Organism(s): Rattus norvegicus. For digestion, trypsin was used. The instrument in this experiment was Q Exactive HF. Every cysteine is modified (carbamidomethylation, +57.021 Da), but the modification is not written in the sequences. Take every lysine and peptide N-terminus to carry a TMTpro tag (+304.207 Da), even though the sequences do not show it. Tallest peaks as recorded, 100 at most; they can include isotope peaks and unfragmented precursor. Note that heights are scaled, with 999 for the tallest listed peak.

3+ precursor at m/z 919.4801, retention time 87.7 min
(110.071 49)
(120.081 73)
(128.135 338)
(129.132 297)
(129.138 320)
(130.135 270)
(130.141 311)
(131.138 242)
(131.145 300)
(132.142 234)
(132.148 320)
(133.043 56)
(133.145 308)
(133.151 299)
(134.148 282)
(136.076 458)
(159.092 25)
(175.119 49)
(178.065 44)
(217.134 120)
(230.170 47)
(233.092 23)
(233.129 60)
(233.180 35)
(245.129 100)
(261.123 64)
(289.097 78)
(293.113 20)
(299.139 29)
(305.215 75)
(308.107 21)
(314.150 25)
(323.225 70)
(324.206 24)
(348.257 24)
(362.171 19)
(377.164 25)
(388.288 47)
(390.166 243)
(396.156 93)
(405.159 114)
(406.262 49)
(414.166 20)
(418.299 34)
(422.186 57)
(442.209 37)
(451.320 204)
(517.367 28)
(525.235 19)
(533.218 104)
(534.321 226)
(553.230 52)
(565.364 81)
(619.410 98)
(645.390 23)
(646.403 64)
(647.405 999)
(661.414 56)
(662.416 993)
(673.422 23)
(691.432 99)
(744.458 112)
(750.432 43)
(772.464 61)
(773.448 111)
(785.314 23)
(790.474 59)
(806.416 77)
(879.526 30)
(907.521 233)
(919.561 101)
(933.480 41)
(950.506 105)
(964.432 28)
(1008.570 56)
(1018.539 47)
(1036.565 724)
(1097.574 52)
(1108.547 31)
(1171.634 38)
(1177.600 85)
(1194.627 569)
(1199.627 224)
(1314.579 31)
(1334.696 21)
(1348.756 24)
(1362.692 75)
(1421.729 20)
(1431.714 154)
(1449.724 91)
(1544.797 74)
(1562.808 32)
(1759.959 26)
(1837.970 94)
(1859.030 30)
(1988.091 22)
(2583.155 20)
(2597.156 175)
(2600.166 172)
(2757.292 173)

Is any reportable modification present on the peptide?
No modification to report.

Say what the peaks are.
{"647.405": "b3+", "662.416": "y3+", "1036.565": "b6+", "1194.627": "y7+", "136.076": "Imm-Y", "128.135": "tag reporter", "132.148": "tag reporter", "129.138": "tag reporter", "130.141": "tag reporter", "133.145": "tag reporter", "131.145": "tag reporter", "133.151": "tag reporter", "129.132": "tag reporter", "134.148": "tag reporter", "130.135": "tag reporter", "390.166": "internal PYE", "131.138": "tag reporter", "132.142": "tag reporter", "907.521": "b5+", "534.321": "b2+", "1199.627": "b7+", "451.320": "y1+", "1431.714": "b9-H2O+", "217.134": "internal PF-CO", "405.159": "internal PFC", "744.458": "b4+", "773.448": "y4-NH3+", "950.506": "y5+", "533.218": "internal PFCQ", "245.129": "internal PF", "619.410": "a3+", "396.156": "internal YYS-H2O", "1449.724": "b9+", "1177.600": "y7-NH3+", "565.364": "y2+", "289.097": "internal CQ", "1362.692": "b8+", "305.215": "whole tag", "1544.797": "b10-H2O+", "120.081": "Imm-F", "261.123": "internal PY", "772.464": "y4-H2O+", "233.129": "internal PY-CO", "790.474": "y4+", "1008.570": "a6+", "133.043": "Imm-C(cam)", "553.230": "internal PYEY", "1097.574": "y6+", "406.262": "b1+", "933.480": "y5-NH3+", "1171.634": "a7+", "1562.808": "b10+", "879.526": "a5+", "645.390": "y3-NH3+", "1334.696": "a8+", "308.107": "internal FC", "293.113": "internal YE", "1421.729": "a9+", "414.166": "internal YYS"}

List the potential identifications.
1. TQLPYEYYSLPFCQPNK 0.99

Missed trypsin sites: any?
None.

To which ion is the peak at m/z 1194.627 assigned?
m/z 1194.627 is due to y7+, that is, the last 7 residues (PFCQPNK), charge 1+.

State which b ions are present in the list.
b1, b2, b3, b4, b5, b6, b7, b8, b9 and b10.